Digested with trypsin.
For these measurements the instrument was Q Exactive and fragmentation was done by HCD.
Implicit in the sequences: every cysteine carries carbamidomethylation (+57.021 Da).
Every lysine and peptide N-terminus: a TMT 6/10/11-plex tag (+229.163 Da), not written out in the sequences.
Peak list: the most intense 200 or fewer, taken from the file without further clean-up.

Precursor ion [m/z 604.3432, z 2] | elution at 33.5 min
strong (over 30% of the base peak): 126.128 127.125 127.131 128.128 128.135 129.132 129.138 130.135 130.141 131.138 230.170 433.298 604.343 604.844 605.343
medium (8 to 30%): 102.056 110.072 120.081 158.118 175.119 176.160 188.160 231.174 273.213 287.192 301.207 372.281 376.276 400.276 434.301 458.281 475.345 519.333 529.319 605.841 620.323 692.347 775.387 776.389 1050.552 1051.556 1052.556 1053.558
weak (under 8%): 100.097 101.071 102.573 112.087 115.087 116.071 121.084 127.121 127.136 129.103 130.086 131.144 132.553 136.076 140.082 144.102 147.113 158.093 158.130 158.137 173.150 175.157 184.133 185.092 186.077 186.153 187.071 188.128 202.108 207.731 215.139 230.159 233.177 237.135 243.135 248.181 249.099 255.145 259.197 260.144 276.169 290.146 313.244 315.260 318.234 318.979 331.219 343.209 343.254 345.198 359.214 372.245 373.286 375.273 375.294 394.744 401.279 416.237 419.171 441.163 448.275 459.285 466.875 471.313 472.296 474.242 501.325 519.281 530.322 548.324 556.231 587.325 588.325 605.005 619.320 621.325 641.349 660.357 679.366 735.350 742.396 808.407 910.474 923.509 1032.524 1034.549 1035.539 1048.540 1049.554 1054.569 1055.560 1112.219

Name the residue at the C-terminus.
That is lysine (K).

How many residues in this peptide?
7 amino acid residues.

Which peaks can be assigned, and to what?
{"376.276": "y1 +K", "433.298": "y2 +G", "548.324": "y3 +D", "679.366": "y4 +M", "808.407": "y5 +E", "287.192": "b1 +G", "400.276": "b2 +I", "529.319": "b3 +E", "660.357": "b4 +M", "775.387": "b5 +D", "259.197": "a1", "372.281": "a2", "501.325": "a3", "604.343": "precursor^2+", "102.056": "Imm-E", "230.170": "whole tag", "126.128": "reporter", "127.121": "reporter", "127.125": "reporter", "127.131": "reporter", "127.136": "reporter", "128.128": "reporter", "128.135": "reporter", "129.132": "reporter", "129.138": "reporter", "130.135": "reporter", "130.141": "reporter", "131.138": "reporter", "131.144": "reporter", "231.174": "whole tag 13C", "373.286": "a2 13C", "401.279": "b2 13C", "434.301": "y2 13C", "530.322": "b3 13C", "604.844": "precursor^2+ 13C", "605.343": "precursor^2+ 13C2", "605.841": "precursor^2+ 13C3", "776.389": "b5 13C"}

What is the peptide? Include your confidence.
GIEMDGK
How sure: 0.98

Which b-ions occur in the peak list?
b1, b2, b3, b4 and b5.

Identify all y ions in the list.
y1, y2, y3, y4 and y5.